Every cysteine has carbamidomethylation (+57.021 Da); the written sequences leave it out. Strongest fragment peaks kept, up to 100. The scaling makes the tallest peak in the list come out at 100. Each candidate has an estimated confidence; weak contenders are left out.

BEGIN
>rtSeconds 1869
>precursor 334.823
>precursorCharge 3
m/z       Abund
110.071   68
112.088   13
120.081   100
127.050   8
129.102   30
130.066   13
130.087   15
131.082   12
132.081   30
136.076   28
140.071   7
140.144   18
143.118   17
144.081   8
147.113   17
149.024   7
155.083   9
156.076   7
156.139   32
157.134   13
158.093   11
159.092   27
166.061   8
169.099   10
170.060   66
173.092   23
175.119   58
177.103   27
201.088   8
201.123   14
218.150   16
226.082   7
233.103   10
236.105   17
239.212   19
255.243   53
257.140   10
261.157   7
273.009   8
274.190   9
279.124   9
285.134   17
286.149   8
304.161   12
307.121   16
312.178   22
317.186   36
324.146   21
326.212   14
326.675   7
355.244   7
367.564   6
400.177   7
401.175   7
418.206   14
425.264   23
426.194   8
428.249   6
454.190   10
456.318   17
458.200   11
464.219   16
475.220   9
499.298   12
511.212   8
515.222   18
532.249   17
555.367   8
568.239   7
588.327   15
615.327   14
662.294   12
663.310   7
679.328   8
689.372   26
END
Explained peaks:
175.119: y1+
304.161: y2+
418.206: y3+
475.220: y4+
532.249: y5+
679.328: y6+
324.146: b2+
158.093: y1-NH3+
286.149: y2-H2O+
401.175: y3-NH3+
458.200: y4-NH3+
515.222: y5-NH3+
662.294: y6-NH3+
400.177: y7-NH3++
110.071: immonium H
112.088: immonium R-NH3
120.081: immonium F
159.092: immonium W
Candidate: WHFGGNER
Match confidence: firm, 99%
Close rivals: -
Modified residues: none
Formula: C45H59N15O12
Intensity explained: 32%
Backbone bonds with an ion: 6 of 7
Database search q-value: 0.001
Source protein: Glycine N-acyltransferase (GLYAT, Q6IB77)
Protein positions: 185-192

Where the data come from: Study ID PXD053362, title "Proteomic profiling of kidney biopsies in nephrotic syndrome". The origin of the sample is Homo sapiens. Recorded for this sample: material: laser-microdissected kidney biopsy tissue (FFPE); clinical group: idiopathic nephrotic syndrome. The peptides come from proteins digested with trypsin. Precursors were fragmented using HCD; instrument: Orbitrap Exploris 480.